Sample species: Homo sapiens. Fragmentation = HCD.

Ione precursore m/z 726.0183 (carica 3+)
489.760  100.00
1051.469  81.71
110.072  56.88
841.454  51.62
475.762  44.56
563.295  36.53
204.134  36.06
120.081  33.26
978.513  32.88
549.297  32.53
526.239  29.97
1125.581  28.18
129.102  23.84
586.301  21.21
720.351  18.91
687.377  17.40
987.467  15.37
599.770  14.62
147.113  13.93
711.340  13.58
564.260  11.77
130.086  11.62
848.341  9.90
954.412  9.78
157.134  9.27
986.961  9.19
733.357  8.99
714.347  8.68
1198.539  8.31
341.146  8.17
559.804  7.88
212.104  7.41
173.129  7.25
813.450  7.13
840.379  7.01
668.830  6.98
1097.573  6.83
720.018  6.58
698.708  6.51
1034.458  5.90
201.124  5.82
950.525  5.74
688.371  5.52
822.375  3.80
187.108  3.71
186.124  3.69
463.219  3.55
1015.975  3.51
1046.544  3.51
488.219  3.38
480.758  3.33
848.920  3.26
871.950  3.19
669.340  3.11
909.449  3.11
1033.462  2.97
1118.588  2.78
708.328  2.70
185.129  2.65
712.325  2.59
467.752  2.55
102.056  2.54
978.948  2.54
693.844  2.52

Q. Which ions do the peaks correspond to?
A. y1 +K = 147.113, y2 +G = 204.134, y5 +SGD = 463.219, y6 +T = 564.260, y8 +EF = 840.379, y9 +N = 954.412, y10 +P = 1051.469, y10++ = 526.239, y11 +F = 1198.539, y11++ = 599.770, b2 +AI = 185.129, b8 = 841.454, b9 +H = 978.513, b9++ = 489.760, b10 +F = 1125.581, b10++ = 563.295, b13++ +PNE = 733.357, b18++ = 986.961, y1-H2O = 129.102, y1-NH3 = 130.086, y2-H2O = 186.124, y2-NH3 = 187.108, y10-H2O = 1033.462, y18-H2O++ = 987.467, b9-H2O++ = 480.758, a2 = 157.134, p-H2O+++ = 720.018, p-NH3+++ = 720.351, int. PN = 212.104, int. PNE = 341.146, immonium E = 102.056, immonium H = 110.072, immonium F = 120.081

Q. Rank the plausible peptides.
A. AINRVGTEHFPNEFTSGDGK
Posterior probability: 99%

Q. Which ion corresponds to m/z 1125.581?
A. m/z 1125.581 is identified as b10, representing the first 10 residues (AINRVGTEHF), charge 1+.